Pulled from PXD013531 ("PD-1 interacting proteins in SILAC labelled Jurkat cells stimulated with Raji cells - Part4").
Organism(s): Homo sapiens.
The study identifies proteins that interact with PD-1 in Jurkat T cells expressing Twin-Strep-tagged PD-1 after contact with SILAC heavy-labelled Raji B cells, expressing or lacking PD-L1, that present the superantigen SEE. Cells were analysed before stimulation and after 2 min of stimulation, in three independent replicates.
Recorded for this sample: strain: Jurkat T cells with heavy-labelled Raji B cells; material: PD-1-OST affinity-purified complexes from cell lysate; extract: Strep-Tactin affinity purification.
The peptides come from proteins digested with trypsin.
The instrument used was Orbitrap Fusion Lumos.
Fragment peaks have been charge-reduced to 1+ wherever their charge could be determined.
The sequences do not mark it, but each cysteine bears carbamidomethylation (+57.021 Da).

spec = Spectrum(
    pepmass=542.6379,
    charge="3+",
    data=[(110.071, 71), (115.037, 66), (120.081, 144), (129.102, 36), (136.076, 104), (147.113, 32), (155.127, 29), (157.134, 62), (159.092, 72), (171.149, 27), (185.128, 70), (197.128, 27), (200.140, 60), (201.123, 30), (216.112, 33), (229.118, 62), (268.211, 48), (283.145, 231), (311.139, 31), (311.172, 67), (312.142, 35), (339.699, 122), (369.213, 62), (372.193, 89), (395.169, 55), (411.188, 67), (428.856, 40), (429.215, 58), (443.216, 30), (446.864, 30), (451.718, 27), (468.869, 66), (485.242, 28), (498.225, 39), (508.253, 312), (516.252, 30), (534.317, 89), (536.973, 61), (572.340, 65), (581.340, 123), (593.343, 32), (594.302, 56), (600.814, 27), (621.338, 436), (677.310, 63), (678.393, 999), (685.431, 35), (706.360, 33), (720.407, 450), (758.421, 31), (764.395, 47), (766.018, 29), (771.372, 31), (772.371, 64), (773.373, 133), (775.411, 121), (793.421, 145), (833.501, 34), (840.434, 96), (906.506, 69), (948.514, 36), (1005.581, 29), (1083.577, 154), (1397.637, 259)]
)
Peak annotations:
- 155.127: y1 +K(+8.01)
- 268.211: y2 +L
- 581.340: y5 +PTD
- 678.393: y6 +P
- 339.699: y6++
- 793.421: y7 +D
- 906.506: y8 +L
- 1005.581: y9 +V
- 395.169: b3 +HEQ
- 508.253: b4 +I
- 621.338: b5 +L
- 311.172: b5++
- 720.407: b6 +V
- 948.514: b8 +LD
- 775.411: y7-H2O
- 593.343: a5
- 201.123: internal LD-CO
- 229.118: internal LD
- 411.188: internal DPPT
- 110.071: imm(H)
Best match: HEQILVLDPPTDLK(+8.01), secure
Modifications: a heavy SILAC label on K14
Error: +0.2 ppm
Bond coverage: 9 of 13
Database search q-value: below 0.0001
Residues whose order the peaks leave open: H1-Q3, P10-D12